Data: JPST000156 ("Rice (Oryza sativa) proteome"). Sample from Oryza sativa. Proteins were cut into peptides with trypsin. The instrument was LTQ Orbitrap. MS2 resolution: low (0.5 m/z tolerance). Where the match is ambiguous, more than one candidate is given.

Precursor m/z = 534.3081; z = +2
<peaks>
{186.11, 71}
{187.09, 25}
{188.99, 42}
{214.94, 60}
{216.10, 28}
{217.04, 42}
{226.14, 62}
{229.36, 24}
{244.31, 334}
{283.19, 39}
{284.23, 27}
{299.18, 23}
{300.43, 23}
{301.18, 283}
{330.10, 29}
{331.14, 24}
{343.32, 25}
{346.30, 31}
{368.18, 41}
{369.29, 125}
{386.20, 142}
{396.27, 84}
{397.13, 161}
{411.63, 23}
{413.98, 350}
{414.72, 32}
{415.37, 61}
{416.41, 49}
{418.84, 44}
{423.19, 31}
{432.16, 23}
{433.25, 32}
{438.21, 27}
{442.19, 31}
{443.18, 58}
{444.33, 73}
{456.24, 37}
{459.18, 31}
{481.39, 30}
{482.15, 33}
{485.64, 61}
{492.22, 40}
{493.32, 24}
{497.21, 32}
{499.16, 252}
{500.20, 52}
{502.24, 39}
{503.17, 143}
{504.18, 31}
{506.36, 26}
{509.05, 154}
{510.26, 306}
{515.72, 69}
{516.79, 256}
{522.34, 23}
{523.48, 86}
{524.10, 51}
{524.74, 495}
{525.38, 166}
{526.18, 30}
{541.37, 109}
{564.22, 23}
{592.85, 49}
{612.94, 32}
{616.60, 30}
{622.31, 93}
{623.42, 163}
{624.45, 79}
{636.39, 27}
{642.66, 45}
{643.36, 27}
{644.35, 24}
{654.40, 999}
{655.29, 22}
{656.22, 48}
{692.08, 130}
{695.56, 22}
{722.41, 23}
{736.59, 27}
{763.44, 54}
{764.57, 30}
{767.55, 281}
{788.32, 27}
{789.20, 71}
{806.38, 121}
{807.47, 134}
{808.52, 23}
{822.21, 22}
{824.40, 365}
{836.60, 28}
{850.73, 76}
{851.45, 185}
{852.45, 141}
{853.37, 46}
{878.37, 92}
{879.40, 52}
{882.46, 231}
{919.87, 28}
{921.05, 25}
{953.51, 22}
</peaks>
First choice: ANDILPSIPK (0.99)
PTMs: none
Formula: C48H82N12O15
Matched intensity: 50%
Bond coverage: 6 of 9
Observed mass: 1066.602 Da
Labelled peaks: 244.31 -> y2; 444.33 -> y4; 541.37 -> y5; 654.40 -> y6; 767.55 -> y7; 882.46 -> y8; 186.11 -> b2; 301.18 -> b3; 413.98 -> b4; 824.40 -> b8; 636.39 -> y6-H2O; 283.19 -> b3-H2O; 396.27 -> b4-H2O; 397.13 -> b4-NH3; 510.26 -> b5-NH3; 806.38 -> b8-H2O; 807.47 -> b8-NH3; 386.20 -> a4; 499.16 -> y9++ or a5; 525.38 -> precursor-H2O++; 655.29 -> y6 isotope; 808.52 -> b8-NH3 isotope